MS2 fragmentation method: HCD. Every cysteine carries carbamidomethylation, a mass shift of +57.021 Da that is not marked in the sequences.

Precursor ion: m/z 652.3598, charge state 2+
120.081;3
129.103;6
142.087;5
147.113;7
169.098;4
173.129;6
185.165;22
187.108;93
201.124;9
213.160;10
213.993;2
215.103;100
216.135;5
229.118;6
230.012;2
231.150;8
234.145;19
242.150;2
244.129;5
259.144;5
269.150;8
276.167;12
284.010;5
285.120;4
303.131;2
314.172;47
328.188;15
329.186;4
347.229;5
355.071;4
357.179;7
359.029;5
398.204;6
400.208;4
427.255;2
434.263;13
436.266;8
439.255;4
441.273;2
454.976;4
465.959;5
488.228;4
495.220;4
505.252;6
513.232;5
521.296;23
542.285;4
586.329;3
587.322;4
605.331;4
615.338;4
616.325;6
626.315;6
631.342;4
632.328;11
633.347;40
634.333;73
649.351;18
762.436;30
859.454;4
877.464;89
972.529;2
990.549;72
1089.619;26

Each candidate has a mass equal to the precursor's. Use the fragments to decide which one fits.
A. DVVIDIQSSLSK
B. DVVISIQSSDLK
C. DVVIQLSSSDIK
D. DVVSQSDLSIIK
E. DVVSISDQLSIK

A.

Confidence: 99%
Fragment ions: b2 215.103 | a2 187.108 | y8 877.464 | y9 990.549 | b3 314.172 | y7 762.436 | y10 1089.619 | y5 521.296 | int(VI-28) 185.165 | y2 234.145 | y6 649.351 | int(VID) 328.188 | y4 434.263 | y6-17 632.328 | int(VI) 213.160 | int(SL) 201.124 | y1 147.113 | int(DIQ) 357.179 | int(ID) 229.118 | y1-18 129.103 | int(SL-28) 173.129 | y3 347.229 | y2-18 216.135 | y6-18 631.342 | int(QSS-18) 285.120 | b5 542.285 | y8-18 859.454 | y11-17(2+) 586.329 | int(IQ) 242.150 | int(QSS) 303.131 | b4 427.255 | y9-18 972.529 | int(VIDI) 441.273